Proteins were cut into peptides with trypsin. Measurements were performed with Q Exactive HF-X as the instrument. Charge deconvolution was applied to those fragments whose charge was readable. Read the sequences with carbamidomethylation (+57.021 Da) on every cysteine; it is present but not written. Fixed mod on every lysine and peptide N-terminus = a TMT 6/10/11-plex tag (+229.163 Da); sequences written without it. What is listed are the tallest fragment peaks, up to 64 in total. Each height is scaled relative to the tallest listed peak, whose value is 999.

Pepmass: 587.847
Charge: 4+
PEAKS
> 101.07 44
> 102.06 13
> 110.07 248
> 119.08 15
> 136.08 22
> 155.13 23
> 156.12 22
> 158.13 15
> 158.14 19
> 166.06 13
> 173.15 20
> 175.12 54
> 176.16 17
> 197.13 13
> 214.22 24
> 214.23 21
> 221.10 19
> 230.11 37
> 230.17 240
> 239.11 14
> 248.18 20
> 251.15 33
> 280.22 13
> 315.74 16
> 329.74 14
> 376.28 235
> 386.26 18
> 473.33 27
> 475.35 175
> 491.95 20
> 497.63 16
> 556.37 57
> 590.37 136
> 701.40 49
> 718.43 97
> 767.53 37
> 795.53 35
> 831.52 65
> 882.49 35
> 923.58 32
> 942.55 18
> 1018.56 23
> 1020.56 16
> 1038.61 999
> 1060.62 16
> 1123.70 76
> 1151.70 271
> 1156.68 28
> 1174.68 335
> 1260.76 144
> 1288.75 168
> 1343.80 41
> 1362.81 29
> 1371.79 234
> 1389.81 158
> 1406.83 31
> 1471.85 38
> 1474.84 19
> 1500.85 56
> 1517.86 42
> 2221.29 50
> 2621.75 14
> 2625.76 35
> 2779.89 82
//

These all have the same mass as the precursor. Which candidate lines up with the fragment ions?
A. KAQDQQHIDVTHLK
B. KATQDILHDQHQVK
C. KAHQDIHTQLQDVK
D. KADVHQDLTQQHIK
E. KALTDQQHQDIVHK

Option C.

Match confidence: 99%
Peak labels: 101.07 immonium Q | 110.07 immonium H | 221.10 internal HT-H2O | 230.11 internal TQ | 230.17 whole tag | 239.11 internal HT | 251.15 internal IH | 329.74 b2++ | 376.28 y1 | 475.35 y2 | 590.37 y3 | 701.40 y4-NH3 | 718.43 y4 | 767.53 a3 | 795.53 b3 | 831.52 y5 | 923.58 b4 | 942.55 y6-NH3 | 1038.61 b5 | 1060.62 y7 | 1123.70 a6 | 1151.70 b6 | 1260.76 a7 | 1288.75 b7 | 1371.79 b8-H2O | 1389.81 b8 | 1517.86 b9